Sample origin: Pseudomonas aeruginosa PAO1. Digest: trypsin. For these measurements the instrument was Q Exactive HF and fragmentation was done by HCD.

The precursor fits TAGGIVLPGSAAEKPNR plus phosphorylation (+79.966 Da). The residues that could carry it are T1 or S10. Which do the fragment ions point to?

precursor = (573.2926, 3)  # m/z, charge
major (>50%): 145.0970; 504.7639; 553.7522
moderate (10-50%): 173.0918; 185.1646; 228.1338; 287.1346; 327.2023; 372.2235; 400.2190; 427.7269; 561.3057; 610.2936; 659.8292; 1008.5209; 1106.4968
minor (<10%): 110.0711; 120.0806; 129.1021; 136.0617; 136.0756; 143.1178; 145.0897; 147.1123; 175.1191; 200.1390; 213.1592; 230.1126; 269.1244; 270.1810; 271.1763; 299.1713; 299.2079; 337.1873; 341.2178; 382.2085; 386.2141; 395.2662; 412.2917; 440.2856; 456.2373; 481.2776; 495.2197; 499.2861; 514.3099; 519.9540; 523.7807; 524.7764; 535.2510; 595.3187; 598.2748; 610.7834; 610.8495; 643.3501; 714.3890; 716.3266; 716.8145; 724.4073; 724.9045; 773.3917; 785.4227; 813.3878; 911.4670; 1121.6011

Modification at S10 explains b2 at 173.0918, y10^2 at 553.7522 and y11^2 at 610.2936; modification at T1 does not. The residue carrying it is S10: TAGGIVLPGS[Phospho]AAEKPNR.

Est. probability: 99%
Peak annotations: 145.0970 a2 | 173.0918 b2 | 175.1191 y1 | 185.1646 int(IV-CO) | 213.1592 int(IV) | 228.1338 int(GGI) | 230.1126 b3 | 269.1244 b4-H2O | 270.1810 int(GIV) | 287.1346 b4 | 299.1713 int(AGGI) | 327.2023 int(GGIV) | 372.2235 a5 | 382.2085 b5-H2O | 386.2141 y3 | 400.2190 b5 | 427.7269 y8-H3PO4^2 | 456.2373 y9-H3PO4^2 | 481.2776 b6-H2O | 499.2861 b6 | 504.7639 y10-H3PO4^2 | 514.3099 y4 | 553.7522 y10^2 | 561.3057 y11-H3PO4^2 | 610.2936 y11^2 | 643.3501 y5 | 659.8292 y12^2 | 714.3890 y6 | 724.4073 y15-H3PO4^2 | 724.9045 y15-H3PO4^2 iso1 | 773.3917 y15^2 | 785.4227 y7 | 911.4670 y9-H3PO4 | 1008.5209 y10-H3PO4 | 1106.4968 y10 | 1121.6011 y11-H3PO4